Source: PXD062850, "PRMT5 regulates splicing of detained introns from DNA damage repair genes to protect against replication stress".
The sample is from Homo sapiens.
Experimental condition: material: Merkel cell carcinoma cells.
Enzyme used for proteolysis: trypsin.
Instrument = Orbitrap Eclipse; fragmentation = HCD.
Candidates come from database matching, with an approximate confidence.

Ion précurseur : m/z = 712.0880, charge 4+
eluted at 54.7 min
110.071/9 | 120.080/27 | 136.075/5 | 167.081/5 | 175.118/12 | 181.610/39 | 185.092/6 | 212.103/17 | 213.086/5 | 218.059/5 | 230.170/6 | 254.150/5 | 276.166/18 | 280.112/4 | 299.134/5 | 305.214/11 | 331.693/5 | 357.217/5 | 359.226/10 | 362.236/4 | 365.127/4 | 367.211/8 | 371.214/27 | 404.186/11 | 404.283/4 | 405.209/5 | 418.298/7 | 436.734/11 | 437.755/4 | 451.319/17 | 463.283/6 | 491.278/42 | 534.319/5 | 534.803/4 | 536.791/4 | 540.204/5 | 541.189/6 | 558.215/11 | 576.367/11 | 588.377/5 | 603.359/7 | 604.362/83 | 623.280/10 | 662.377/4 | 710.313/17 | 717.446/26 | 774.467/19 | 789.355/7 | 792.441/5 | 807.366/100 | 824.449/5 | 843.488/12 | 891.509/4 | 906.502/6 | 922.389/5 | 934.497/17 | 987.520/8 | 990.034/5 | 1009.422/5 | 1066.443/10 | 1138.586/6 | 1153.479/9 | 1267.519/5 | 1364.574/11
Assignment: [TMTpro]-GELLGC[Carbamidomethyl]FGLTEPNSGSDPSSMETR (prob. 99%)
Mods: a TMTpro tag on the N-terminus and carbamidomethylation on C6; Error: -0.1 ppm; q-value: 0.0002; Observed mass: 2844.323 Da; Order not fixed by the main ion series: F7-G8, L9-E11, S20-M21
Interpreted peaks: 175.118: y1 | 276.166: y2 | 405.209: y3 | 623.280: y5 | 710.313: y6 | 807.366: y7 | 404.186: y7²⁺ | 922.389: y8 | 1009.422: y9 | 1066.443: y10 | 1153.479: y11 | 1267.519: y12 | 1364.574: y13 | 362.236: b1 | 491.278: b2 | 604.362: b3 | 717.446: b4 | 774.467: b5 | 934.497: b6 | 1138.586: b8 | 789.355: y7-H2O | 463.283: a2 | 576.367: a3 | 906.502: a6 | 167.081: int(PS-H2O) | 185.092: int(PS) | 212.103: int(PN) | 213.086: int(DP) | 218.059: int(GC[Carbamidomethyl]) | 299.134: int(PNS) | 365.127: int(GC[Carbamidomethyl]F) | 558.215: int(PNSGSD) | 120.080: Imm-F | 305.214: cleaved tag